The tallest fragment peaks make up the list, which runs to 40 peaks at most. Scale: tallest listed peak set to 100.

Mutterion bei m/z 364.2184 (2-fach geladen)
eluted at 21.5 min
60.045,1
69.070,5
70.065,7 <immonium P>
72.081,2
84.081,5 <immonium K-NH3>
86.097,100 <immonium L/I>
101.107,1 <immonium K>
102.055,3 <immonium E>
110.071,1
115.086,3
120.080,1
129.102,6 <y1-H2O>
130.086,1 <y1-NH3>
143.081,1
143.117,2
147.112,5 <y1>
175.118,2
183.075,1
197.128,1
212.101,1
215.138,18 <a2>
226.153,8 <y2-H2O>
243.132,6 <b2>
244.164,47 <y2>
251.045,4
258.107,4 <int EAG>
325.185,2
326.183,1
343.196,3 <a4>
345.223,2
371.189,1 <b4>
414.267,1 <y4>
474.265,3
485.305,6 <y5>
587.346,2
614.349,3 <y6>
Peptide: IEAGIPK, 0.99
Modifications: none; Error: -7.3 ppm; Matched intensity: 86%; Bond coverage: 6 of 6; Protein: Putative Aminomethyltransferase, glycine cleavage system T protein (NITMOv2_0944, A0A0K2G8U3); Protein's organism: Nitrospira moscoviensis; Measured neutral mass: 726.422 Da; Stretches of unproven order: none

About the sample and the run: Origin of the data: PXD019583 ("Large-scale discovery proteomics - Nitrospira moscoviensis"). Source organism: Nitrospira moscoviensis. Soluble proteins: bead/sonication lysis, TCA precipitation, urea, DTT/IAM, trypsin, high pH RP fractionation (8 fractions). Membranes: French press, ultracentrifugation, DDM solubilisation, LysC/trypsin/chymotrypsin digests, Oasis HLB. Nano-LC DDA on Q Exactive Plus, duplicate injections. Proteolytic enzyme: trypsin.